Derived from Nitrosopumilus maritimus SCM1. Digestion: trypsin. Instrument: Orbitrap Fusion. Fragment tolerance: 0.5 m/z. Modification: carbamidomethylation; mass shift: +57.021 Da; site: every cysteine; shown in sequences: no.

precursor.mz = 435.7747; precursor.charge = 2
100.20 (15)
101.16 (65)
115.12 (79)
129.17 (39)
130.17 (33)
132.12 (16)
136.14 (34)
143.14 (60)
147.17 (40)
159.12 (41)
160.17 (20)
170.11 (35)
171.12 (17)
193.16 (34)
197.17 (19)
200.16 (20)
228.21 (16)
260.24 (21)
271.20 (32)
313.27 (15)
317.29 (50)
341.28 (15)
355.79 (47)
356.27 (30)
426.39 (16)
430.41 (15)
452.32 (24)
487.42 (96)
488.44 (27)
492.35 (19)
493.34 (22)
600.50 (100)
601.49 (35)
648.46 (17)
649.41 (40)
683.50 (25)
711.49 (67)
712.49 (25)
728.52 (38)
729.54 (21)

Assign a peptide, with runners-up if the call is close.
AAQLGLGLK, 0.99

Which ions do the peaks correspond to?
a2+ (115.12), y1-H2O+ (129.17), b2+ (143.14), y1+ (147.17), y2+ (260.24), b3+ (271.20), y3+ (317.29), y4+ (430.41), y5+ (487.42), y5+ isotope (488.44), y6+ (600.50), y6+ isotope (601.49), y7+ (728.52), y7+ isotope (729.54)

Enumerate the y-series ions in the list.
y1, y2, y3, y4, y5, y6 and y7.